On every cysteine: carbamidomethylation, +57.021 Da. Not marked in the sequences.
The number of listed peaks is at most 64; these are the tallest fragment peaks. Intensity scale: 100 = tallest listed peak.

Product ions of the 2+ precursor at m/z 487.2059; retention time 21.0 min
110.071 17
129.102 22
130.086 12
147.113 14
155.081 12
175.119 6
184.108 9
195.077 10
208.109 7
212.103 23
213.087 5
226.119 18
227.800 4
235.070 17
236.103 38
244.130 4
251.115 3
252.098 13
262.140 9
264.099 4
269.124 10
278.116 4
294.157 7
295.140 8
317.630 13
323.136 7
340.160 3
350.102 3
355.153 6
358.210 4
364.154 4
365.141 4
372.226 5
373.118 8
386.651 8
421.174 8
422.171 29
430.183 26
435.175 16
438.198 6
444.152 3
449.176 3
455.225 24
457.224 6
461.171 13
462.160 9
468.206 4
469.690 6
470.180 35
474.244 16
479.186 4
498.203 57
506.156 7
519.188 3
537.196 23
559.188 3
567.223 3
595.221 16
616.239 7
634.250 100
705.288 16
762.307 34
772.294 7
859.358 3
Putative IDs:
- NPGAPN(deam)CDK (confidence 0.99)
Molecular formula: C38H60N12O16S | Cleavages seen: 8 of 8 | Observed mass: 972.397 Da | Order not shown by the fragments: none
Peak assignments: 147.113 (y1+), 262.140 (y2+), 422.171 (y3+), 537.196 (y4+), 634.250 (y5+), 317.630 (y5++), 705.288 (y6+), 762.307 (y7+), 859.358 (y8+), 430.183 (y8++), 212.103 (b2+), 269.124 (b3+), 340.160 (b4+), 129.102 (y1-H2O+), 130.086 (y1-NH3+), 244.130 (y2-H2O+), 519.188 (y4-H2O+), 616.239 (y5-H2O+), 421.174 (y8-H2O++), 195.077 (b2-NH3+), 251.115 (b3-H2O+), 252.098 (b3-NH3+), 323.136 (b4-NH3+), 184.108 (a2+), 155.081 (PG internal), 213.087 (PN(deam) internal), 226.119 (PGA internal), 373.118 (PN(deam)C internal), 438.198 (PGAPN(deam) internal), 444.152 (APN(deam)C internal)

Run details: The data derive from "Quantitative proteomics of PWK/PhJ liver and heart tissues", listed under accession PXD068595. Sampled organism(s): Mus musculus. Sample details: strain: PWK/PhJ; material: heart. Enzyme: trypsin. Fragment spectra were generated by HCD and measured on Orbitrap Exploris 480.